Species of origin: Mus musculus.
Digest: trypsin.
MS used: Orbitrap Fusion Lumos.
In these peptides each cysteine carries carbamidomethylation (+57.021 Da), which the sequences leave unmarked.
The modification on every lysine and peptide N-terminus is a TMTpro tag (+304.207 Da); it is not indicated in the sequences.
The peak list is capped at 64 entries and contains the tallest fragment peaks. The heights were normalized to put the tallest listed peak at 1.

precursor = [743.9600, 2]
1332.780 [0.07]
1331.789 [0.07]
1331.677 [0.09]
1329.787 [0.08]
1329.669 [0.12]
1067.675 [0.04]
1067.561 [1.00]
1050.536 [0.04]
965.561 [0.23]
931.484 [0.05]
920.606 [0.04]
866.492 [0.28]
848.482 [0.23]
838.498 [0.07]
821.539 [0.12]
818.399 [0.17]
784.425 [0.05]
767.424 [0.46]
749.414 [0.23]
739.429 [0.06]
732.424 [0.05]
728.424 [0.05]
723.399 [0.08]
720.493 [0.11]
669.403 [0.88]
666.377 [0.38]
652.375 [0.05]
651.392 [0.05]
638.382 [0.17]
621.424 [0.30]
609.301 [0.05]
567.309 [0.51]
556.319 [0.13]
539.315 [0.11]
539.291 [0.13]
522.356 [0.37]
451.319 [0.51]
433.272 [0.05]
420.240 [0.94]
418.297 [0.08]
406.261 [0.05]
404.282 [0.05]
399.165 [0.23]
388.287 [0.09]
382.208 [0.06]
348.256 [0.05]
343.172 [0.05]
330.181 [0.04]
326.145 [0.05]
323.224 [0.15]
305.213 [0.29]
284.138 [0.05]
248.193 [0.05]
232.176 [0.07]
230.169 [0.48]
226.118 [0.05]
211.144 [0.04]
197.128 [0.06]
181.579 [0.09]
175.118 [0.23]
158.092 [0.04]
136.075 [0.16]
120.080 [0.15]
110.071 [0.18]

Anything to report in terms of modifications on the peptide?
No reportable modification.

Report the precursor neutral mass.
1485.905 Da, the result of (m/z minus 1.00728) times 2.

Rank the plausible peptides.
DFVTVVAK
Chance of being right: 0.99

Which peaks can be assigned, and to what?
imm. F 120.080 | intact tag 305.213 | b1 420.240 | y1 451.319 | y2 522.356 | a2 539.315 | b2 567.309 | y3 621.424 | a3 638.382 | b3 666.377 | y4 720.493 | a4 739.429 | b4-H2O 749.414 | b4 767.424 | y5 821.539 | a5 838.498 | b5-H2O 848.482 | b5 866.492 | y6 920.606 | b6 965.561 | y7 1067.675

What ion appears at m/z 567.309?
The ion b2 accounts for m/z 567.309: the first 2 residues (DF), charge 1+.

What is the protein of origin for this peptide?
Sulfhydryl oxidase 2 (Qsox2, Q3TMX7), residues 349 to 356.

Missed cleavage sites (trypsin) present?
Zero.

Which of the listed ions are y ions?
y1, y2, y3, y4, y5, y6 and y7.